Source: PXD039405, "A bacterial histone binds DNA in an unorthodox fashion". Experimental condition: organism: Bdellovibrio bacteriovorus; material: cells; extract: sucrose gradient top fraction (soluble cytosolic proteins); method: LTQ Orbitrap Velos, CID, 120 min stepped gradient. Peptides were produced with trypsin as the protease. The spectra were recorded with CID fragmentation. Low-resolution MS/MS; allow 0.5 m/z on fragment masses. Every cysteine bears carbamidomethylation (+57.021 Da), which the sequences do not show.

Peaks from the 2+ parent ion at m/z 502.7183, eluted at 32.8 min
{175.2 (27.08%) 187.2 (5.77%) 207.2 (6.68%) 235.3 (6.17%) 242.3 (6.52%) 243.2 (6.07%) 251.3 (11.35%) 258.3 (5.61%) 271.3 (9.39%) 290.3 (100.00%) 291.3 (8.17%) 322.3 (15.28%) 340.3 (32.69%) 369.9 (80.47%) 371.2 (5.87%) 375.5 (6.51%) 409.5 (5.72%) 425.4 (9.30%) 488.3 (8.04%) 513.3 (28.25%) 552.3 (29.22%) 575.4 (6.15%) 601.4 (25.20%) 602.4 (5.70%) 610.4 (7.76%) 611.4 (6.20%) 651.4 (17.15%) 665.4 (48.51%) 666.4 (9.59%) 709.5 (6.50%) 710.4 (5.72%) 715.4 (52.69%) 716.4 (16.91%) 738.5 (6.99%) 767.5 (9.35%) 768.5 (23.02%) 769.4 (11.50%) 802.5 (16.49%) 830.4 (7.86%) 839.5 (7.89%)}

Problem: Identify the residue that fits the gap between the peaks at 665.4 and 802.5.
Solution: gap=137.1; residue=histidine (H); residue mass=137.1

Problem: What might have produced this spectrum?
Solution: {"AMHLM[Oxidation]DDR": 0.99}

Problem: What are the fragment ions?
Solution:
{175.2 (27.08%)[y1 or a2] 187.2 (5.77%)[?] 207.2 (6.68%)[?] 235.3 (6.17%)[?] 242.3 (6.52%)[?] 243.2 (6.07%)[?] 251.3 (11.35%)[?] 258.3 (5.61%)[?] 271.3 (9.39%)[?] 290.3 (100.00%)[y2] 291.3 (8.17%)[?] 322.3 (15.28%)[b3-H2O] 340.3 (32.69%)[b3] 369.9 (80.47%)[?] 371.2 (5.87%)[?] 375.5 (6.51%)[?] 409.5 (5.72%)[?] 425.4 (9.30%)[?] 488.3 (8.04%)[?] 513.3 (28.25%)[?] 552.3 (29.22%)[y4] 575.4 (6.15%)[?] 601.4 (25.20%)[?] 602.4 (5.70%)[?] 610.4 (7.76%)[?] 611.4 (6.20%)[?] 651.4 (17.15%)[?] 665.4 (48.51%)[y5] 666.4 (9.59%)[y5 iso1] 709.5 (6.50%)[?] 710.4 (5.72%)[?] 715.4 (52.69%)[b6] 716.4 (16.91%)[b6 iso1] 738.5 (6.99%)[?] 767.5 (9.35%)[?] 768.5 (23.02%)[?] 769.4 (11.50%)[?] 802.5 (16.49%)[y6] 830.4 (7.86%)[b7] 839.5 (7.89%)[?]}

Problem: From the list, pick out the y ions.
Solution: y2, y4, y5 and y6.

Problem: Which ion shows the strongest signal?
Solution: m/z 290.3 is labelled y2, which refers to the last 2 residues (DR), charge 1+.